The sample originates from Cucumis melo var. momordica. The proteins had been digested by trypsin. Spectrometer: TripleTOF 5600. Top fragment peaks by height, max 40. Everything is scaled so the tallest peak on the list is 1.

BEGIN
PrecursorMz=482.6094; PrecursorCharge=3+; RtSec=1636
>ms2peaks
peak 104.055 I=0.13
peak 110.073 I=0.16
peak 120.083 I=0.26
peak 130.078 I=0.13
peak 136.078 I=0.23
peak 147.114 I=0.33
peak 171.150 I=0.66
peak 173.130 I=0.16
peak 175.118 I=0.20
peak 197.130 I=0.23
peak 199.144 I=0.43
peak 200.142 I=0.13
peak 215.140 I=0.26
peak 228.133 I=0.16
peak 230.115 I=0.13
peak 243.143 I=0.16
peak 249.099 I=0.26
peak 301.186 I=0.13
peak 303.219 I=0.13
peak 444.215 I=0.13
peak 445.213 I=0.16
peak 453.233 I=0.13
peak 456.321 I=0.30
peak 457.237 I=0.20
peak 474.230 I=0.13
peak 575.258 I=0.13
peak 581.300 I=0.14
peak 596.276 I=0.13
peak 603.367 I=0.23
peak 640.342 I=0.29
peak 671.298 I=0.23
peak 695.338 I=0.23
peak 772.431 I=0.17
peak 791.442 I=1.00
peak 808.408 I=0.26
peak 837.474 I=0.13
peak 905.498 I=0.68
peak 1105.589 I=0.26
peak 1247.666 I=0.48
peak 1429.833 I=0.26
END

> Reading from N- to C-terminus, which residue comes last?
R (arginine).

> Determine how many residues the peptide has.
Its length is 13 residues.

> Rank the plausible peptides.
VVAASLNPIDYKR
Assignment confidence: very high
Close rivals: none

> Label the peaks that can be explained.
* 136.078 = imm(Y)
* 171.150 = a2
* 175.118 = y1
* 199.144 = b2
* 228.133 = int. LN
* 230.115 = int. AAS
* 303.219 = y2
* 581.300 = y4
* 791.442 = y6
* 905.498 = y7
* 1105.589 = y9
* 1247.666 = y11

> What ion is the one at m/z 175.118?
m/z 175.118 corresponds to y1, i.e. the last residue (R), charge 1+.

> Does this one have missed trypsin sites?
1, after K12.

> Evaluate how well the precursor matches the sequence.
Calculated m/z: 482.6085; error: +1.8 ppm.